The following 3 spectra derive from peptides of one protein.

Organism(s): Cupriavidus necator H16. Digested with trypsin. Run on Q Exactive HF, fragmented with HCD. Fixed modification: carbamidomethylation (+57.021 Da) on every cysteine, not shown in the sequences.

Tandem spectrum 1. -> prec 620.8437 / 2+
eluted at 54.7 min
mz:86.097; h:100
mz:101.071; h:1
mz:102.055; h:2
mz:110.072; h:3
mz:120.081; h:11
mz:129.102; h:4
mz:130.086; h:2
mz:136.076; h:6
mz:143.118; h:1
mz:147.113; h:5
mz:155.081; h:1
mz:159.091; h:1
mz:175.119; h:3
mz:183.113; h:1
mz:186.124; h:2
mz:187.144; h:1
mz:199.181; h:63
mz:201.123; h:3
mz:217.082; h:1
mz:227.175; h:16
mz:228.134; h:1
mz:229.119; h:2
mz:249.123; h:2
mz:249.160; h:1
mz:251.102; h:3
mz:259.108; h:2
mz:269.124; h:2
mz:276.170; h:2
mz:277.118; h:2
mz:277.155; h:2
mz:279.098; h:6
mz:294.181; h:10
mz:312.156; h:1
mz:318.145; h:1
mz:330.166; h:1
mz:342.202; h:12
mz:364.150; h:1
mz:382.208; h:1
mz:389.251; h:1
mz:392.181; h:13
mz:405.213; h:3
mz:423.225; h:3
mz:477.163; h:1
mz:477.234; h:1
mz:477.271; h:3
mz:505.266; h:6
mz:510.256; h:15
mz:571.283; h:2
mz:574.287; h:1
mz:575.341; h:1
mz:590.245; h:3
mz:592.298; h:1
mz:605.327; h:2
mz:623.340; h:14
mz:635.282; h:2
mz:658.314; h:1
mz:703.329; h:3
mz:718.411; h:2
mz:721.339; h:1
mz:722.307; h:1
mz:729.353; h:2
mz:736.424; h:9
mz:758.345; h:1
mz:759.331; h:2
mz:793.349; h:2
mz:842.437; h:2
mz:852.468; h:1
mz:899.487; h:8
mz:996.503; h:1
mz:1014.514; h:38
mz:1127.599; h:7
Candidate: IIDYIISEFK
Certainty: confident
Competing matches: -
Peak annotations: 86.10 [L/I immonium] | 102.06 [E immonium] | 120.08 [F immonium] | 129.10 [y1-H2O] | 130.09 [y1-NH3] | 136.08 [Y immonium] | 147.11 [y1] | 183.11 [IS-H2O internal] | 199.18 [a2] | 201.12 [IS internal] | 217.08 [SE internal] | 227.18 [b2] | 229.12 [ID internal] | 249.12 [EF-CO internal] | 251.10 [DY-CO internal] | 259.11 [EF-H2O internal] | 276.17 [y2-H2O] | 277.12 [EF internal] | 277.16 [y2-NH3] | 279.10 [DY internal] | 294.18 [y2] | 312.16 [ISE-H2O internal] | 330.17 [ISE internal] | 342.20 [b3] | 364.15 [SEF internal] | 392.18 [IDY internal] | 405.21 [y3-H2O] | 423.23 [y3] | 477.23 [ISEF internal] | 477.27 [a4] | 505.27 [b4] | 510.26 [y4] | 605.33 [y5-H2O] | 623.34 [y5] | 718.41 [y6-H2O] | 736.42 [y6] | 899.49 [y7] | 996.50 [y8-H2O] | 1014.51 [y8] | 1127.60 [y9]

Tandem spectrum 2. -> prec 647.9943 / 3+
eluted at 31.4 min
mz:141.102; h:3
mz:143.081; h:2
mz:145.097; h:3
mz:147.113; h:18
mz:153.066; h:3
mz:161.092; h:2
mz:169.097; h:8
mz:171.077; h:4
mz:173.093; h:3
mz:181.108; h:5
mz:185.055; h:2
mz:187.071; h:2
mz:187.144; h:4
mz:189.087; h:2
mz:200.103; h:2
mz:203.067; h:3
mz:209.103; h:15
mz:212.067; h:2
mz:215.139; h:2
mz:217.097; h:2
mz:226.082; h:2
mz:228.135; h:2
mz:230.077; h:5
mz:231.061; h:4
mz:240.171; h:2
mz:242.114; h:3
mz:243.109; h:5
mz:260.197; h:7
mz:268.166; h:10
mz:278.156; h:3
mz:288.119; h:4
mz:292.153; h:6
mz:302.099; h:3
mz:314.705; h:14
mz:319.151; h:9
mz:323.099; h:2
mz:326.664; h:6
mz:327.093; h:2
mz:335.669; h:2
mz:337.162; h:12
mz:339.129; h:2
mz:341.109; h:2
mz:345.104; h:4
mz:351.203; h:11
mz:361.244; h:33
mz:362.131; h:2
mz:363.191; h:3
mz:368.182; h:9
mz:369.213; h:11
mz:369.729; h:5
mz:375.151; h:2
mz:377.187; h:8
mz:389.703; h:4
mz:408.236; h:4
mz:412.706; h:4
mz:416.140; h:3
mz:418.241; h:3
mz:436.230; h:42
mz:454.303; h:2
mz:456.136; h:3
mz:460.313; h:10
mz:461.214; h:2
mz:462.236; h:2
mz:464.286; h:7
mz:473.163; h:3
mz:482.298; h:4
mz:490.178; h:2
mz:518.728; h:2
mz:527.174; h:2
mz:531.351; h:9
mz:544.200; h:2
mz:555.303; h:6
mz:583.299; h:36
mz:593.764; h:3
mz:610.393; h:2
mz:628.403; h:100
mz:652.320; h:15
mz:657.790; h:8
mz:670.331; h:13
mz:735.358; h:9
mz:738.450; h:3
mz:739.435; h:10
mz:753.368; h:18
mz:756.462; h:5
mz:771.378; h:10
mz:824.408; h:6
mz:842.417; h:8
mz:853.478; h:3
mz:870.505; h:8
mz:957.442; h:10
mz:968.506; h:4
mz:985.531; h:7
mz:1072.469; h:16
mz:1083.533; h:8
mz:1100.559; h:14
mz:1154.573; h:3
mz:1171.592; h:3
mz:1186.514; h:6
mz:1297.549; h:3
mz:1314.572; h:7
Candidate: HAQVFSTADDNQPAVTIK
Certainty: confident
Competing matches: -
Peak annotations: 141.10 [PA-CO internal] | 145.10 [TA-CO internal] | 147.11 [y1] | 161.09 [ST-CO internal] | 169.10 [PA internal] | 171.08 [ST-H2O internal] | 173.09 [TA internal] | 181.11 [a2] | 187.07 [AD internal] | 187.14 [TI-CO internal] | 189.09 [ST internal] | 200.10 [AQ internal] | 203.07 [DD-CO internal] | 209.10 [b2] | 215.14 [TI internal] | 228.14 [QV internal] | 230.08 [DN internal] | 231.06 [DD internal] | 243.11 [NQ internal] | 260.20 [y2] | 268.17 [PAV internal] | 288.12 [TAD internal] | 292.15 [b5++] | 302.10 [ADD internal] | 314.71 [y6++] | 319.15 [b3-H2O] | 326.66 [b6-H2O++] | 335.67 [b6++] | 337.16 [b3] | 345.10 [DDN internal] | 361.24 [y3] | 369.21 [PAVT internal] | 369.73 [y7-H2O++] | 375.15 [STAD internal] | 377.19 [b7-H2O++] | 408.24 [a4] | 412.71 [b8-H2O++] | 416.14 [ADDN internal] | 436.23 [b4] | 460.31 [y4] | 462.24 [QVFS internal] | 473.16 [DDNQ internal] | 482.30 [PAVTI internal] | 531.35 [y5] | 555.30 [a5] | 583.30 [b5] | 593.76 [b11++] | 610.39 [y6-H2O] | 628.40 [y6] | 652.32 [b6-H2O] | 657.79 [b12++] | 670.33 [b6] | 738.45 [y7-H2O] | 739.44 [y7-NH3] | 753.37 [b7-H2O] | 756.46 [y7] | 771.38 [b7] | 824.41 [b8-H2O] | 842.42 [b8] | 853.48 [y8-NH3] | 870.51 [y8] | 957.44 [b9] | 968.51 [y9-NH3] | 985.53 [y9] | 1072.47 [b10] | 1083.53 [y10-NH3] | 1100.56 [y10] | 1154.57 [y11-NH3] | 1171.59 [y11] | 1186.51 [b11] | 1297.55 [b12-NH3] | 1314.57 [b12]

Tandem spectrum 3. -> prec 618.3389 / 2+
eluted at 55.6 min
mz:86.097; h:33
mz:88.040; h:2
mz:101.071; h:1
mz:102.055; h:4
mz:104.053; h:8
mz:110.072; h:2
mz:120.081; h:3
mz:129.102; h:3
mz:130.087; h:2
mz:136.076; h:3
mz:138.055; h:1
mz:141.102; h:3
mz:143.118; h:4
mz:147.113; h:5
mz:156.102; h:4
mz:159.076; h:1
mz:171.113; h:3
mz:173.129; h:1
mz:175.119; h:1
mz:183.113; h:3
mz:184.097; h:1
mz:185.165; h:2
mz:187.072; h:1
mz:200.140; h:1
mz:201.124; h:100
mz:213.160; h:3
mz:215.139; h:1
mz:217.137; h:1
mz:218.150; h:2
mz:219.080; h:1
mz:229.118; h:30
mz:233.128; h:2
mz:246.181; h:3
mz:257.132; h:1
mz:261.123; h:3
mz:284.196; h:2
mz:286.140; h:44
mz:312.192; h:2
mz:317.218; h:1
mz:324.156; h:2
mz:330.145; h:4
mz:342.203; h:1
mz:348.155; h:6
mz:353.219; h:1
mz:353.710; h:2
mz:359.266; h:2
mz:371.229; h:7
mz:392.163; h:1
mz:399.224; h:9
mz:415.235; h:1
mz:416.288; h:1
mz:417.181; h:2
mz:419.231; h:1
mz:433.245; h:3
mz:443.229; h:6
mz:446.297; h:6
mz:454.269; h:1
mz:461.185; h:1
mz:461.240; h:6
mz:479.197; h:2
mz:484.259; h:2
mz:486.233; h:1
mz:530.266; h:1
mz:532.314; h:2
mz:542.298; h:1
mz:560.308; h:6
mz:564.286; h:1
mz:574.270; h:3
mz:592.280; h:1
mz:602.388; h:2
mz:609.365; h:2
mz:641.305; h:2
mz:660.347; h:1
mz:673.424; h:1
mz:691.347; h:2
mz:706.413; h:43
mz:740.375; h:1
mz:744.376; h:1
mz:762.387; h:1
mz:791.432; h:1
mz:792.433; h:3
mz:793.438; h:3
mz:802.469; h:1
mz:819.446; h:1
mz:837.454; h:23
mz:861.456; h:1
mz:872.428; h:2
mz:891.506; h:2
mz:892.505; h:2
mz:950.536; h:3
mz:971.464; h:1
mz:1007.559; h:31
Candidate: DIGLMPYSIVK
Certainty: confident
Competing matches: -
Peak annotations: 86.10 [L/I immonium] | 88.04 [a1] | 104.05 [M immonium] | 129.10 [y1-H2O] | 130.09 [y1-NH3] | 136.08 [Y immonium] | 143.12 [IG-CO internal] | 147.11 [y1] | 171.11 [IG internal] | 185.17 [IV-CO internal] | 201.12 [a2] | 213.16 [IV internal] | 229.12 [b2] | 233.13 [PY-CO internal] | 246.18 [y2] | 261.12 [PY internal] | 284.20 [IGL internal] | 286.14 [b3] | 330.15 [PYS-H2O internal] | 348.16 [PYS internal] | 353.71 [y6++] | 359.27 [y3] | 371.23 [a4] | 392.16 [MPY internal] | 399.22 [b4] | 415.24 [IGLM internal] | 419.23 [y7++] | 446.30 [y4] | 461.24 [PYSI internal] | 479.20 [MPYS internal] | 530.27 [b5] | 560.31 [PYSIV internal] | 609.37 [y5] | 706.41 [y6] | 819.45 [y7-H2O] | 837.45 [y7] | 950.54 [y8] | 1007.56 [y9]

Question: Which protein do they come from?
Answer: Chaperone protein DnaK (dnaK, Q0K757).

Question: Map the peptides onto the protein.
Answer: DIGLMPYSIVK (85-95), IIDYIISEFK (237-246), HAQVFSTADDNQPAVTIK (423-440).

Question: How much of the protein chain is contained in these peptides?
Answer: The protein has 650 residues and they cover 39 of them (6%).